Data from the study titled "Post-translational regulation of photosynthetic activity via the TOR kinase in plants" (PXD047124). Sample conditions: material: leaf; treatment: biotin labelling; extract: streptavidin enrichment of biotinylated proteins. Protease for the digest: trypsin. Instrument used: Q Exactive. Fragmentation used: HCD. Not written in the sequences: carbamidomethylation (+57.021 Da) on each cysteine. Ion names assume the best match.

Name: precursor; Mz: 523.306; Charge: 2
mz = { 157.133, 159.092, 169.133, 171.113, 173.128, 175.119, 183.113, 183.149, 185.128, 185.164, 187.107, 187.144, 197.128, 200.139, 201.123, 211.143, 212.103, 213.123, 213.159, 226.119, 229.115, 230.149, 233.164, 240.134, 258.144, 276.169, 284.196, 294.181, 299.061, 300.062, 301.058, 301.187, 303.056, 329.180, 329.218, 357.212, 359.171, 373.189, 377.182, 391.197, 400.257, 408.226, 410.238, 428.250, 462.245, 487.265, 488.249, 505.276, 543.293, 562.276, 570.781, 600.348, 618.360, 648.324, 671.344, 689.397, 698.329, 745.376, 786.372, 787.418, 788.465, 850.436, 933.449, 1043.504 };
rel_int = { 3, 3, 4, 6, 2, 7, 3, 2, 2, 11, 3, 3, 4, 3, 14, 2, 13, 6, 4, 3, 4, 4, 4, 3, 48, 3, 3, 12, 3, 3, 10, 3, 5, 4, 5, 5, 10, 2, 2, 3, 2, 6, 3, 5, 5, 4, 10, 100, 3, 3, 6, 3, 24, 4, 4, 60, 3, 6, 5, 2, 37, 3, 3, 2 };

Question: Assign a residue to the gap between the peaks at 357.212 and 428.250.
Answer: For a gap of 71.038, the match is alanine (A), with residue mass 71.037.

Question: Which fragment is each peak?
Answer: 157.133 = int. AL-CO; 171.113 = int. GL; 183.149 = int. LP-CO; 185.128 = int. AL; 185.164 = int. LV-CO; 211.143 = int. LP; 212.103 = int. PN; 213.159 = int. LV; 230.149 = a3; 240.134 = b3-H2O; 258.144 = b3; 276.169 = y2-H2O; 284.196 = int. LVA; 294.181 = y2; 329.218 = a4; 357.212 = b4; 359.171 = int. PNF; 391.197 = y3-NH3; 400.257 = a5; 408.226 = y3; 410.238 = b5-H2O; 428.250 = b5; 487.265 = y4-H2O; 488.249 = y4-NH3; 505.276 = y4; 618.360 = y5; 689.397 = y6; 788.465 = y7

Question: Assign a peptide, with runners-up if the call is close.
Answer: SGLVALPNFK
Certainty: firm

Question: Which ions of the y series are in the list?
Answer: y2, y3, y4, y5, y6 and y7.

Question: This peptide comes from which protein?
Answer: non-specific serine/threonine protein kinase (LOC107804306, A0A1S4B4C8, Nicotiana tabacum), residues 445 to 454.

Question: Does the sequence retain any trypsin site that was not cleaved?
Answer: Missed cleavages: none.